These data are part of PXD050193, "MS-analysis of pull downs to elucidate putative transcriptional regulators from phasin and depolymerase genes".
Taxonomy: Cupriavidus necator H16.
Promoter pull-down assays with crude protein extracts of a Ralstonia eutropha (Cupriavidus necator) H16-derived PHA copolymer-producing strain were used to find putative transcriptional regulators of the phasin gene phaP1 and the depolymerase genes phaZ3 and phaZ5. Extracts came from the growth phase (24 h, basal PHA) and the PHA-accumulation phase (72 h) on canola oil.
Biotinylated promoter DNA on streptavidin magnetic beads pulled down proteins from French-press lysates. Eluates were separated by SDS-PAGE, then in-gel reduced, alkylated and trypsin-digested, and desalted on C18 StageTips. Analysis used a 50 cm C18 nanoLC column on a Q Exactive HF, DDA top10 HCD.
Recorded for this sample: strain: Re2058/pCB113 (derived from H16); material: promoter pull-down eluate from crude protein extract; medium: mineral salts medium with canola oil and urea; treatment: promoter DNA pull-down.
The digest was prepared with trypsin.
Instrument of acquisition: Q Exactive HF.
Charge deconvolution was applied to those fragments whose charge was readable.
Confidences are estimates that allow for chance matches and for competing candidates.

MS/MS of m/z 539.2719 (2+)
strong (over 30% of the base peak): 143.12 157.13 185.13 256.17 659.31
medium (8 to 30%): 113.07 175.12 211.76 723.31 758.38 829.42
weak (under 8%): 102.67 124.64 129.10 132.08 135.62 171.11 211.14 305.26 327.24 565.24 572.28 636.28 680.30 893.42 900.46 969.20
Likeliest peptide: LAAVSAGM(ox)ADR (confidence 0.99)
Matched intensity: 85%; Bond coverage: 6 of 10; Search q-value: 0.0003; Precursor neutral mass: 1076.529 Da; Order not fixed by the main ion series: L1-A2, G7-D10
Peak identities: 185.13 b2; 256.17 b3; 157.13 a2; 659.31 y7-CH4SO; 143.12 int(AV-CO); 723.31 y7; 175.12 y1; 758.38 y8-CH4SO; 829.42 y9-CH4SO; 171.11 int(AV); 900.46 y10-CH4SO; 636.28 y6; 565.24 y5; 893.42 y9; 572.28 y6-CH4SO